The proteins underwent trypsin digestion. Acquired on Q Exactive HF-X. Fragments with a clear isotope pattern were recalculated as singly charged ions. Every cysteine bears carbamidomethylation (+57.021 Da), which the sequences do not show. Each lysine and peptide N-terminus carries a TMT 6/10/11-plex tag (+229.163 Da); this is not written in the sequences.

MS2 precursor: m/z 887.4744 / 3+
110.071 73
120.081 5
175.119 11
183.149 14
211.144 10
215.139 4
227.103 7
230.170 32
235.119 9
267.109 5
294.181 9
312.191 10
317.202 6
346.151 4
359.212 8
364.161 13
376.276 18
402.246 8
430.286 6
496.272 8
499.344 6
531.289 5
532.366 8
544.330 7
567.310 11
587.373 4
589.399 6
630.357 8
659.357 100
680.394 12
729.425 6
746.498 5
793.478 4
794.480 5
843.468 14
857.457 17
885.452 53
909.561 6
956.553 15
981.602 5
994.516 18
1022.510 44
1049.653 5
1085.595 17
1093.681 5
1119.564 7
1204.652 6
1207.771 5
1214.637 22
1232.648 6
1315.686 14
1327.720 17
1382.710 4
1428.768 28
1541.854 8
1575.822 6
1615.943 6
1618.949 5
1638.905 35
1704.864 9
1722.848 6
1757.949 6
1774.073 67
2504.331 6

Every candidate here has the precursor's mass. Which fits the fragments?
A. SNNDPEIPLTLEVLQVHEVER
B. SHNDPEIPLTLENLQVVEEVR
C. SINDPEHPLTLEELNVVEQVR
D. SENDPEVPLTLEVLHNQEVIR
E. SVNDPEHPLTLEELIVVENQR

Option C, SINDPEHPLTLEELNVVEQVR. How many b and y ions does each candidate match? 2 for A, 12 for B, 23 for C, 2 for D and 2 for E.

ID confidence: near certain, 99%
Labelled peaks:
imm(H)	110.07
y1+	175.12
int(PL-CO)	183.15
int(PL)	211.14
int(LT)	215.14
int(PE)	227.10
cleaved tag	230.17
int(HP)	235.12
int(EH)	267.11
int(PLT-H2O)	294.18
int(PLT)	312.19
b1+	317.20
int(PEH-H2O)	346.15
int(PEH)	364.16
y3+	402.25
b2+	430.29
y4+	531.29
b3+	544.33
y5+	630.36
b4+	659.36
y6+	729.43
y7+	843.47
a6+	857.46
b6+	885.45
y8+	956.55
a7+	994.52
b7+	1022.51
y9+	1085.60
b8+	1119.56
a9+	1204.65
y10+	1214.64
b9+	1232.65
b10-H2O+	1315.69
y11+	1327.72
y12+	1428.77
y13+	1541.85
b12+	1575.82
y14+	1638.91
b13+	1704.86
y15-H2O+	1757.95